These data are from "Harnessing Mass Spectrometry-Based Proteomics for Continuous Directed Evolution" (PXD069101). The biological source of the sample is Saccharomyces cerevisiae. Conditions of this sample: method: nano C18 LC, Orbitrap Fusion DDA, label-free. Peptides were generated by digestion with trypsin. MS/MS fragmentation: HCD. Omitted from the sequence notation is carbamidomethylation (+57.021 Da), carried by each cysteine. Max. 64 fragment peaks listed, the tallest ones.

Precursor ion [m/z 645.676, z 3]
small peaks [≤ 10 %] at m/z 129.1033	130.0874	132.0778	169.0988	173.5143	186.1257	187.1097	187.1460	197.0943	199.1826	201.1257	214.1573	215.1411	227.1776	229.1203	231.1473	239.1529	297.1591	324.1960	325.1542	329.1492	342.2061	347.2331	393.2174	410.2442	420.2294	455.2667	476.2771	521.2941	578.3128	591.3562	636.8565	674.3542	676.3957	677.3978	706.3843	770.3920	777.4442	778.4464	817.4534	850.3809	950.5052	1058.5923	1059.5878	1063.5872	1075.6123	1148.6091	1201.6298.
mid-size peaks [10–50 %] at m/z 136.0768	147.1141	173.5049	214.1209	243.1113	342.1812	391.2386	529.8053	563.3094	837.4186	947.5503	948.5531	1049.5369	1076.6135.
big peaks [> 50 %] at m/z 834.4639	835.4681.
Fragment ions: y1 +K (147.1141), y3 +PF (391.2386), y5 +SL (591.3562), y6 +D (706.3843), y9 +SQQ (1049.5369), y10 +V (1148.6091), y1-H2O (129.1033), y1-NH3 (130.0874), b2-H2O (239.1529), b3-NH3++ (169.0988), b7-NH3 (770.3920), immonium Y (136.0768)
Peptide call: QKPAQAYVSQQDSLPFK
Confidence in the match: 90%
PTMs: none
Theoretical neutral mass: 1933.9898 Da
Explained intensity: 13%
Bonds covered: 6 of 16